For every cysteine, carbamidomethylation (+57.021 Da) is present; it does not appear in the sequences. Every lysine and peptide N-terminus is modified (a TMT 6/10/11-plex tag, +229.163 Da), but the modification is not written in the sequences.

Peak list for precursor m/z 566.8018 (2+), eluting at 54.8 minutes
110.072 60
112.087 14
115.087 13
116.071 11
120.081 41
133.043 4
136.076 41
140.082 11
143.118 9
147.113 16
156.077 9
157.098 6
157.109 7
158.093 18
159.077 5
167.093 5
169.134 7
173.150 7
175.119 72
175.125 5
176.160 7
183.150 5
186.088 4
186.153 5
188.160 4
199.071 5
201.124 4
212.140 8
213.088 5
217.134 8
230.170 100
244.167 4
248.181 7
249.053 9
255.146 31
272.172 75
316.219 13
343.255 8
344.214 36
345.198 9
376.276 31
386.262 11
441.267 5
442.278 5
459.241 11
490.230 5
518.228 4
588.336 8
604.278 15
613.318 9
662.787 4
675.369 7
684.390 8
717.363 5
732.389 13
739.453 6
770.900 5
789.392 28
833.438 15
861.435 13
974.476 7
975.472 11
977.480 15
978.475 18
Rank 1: NPFSGEPR
P(correct): 0.99
Mods: only the fixed ones | Formula: C47[13C]4H78N13[15N]O15 | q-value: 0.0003 | Neutral mass: 1131.589 Da
Labelled peaks: {"Imm-R-NH3": 112.09, "Imm-F": 120.08, "y(1)-H2O": 157.11, "y(1)-NH3": 158.09, "y(1)": 175.12, "intact tag": 230.17, "y(2)-NH3": 255.15, "y(2)": 272.17, "a(1)": 316.22, "b(1)": 344.21, "b(2)": 441.27, "int. PFSGE": 518.23, "b(3)": 588.34, "b(4)": 675.37, "b(5)": 732.39, "y(7)": 789.39, "a(6)": 833.44, "b(6)": 861.44}

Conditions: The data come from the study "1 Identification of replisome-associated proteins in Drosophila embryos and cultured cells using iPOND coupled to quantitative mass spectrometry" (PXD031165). Organism(s): Drosophila melanogaster. Sample details: extract: iPOND streptavidin pull-down of EdU-labelled nascent chromatin; multiplexed conditions: EdU pulse and thymidine chase replicates. The enzyme used for digestion was trypsin. The experiment used HCD for fragmentation.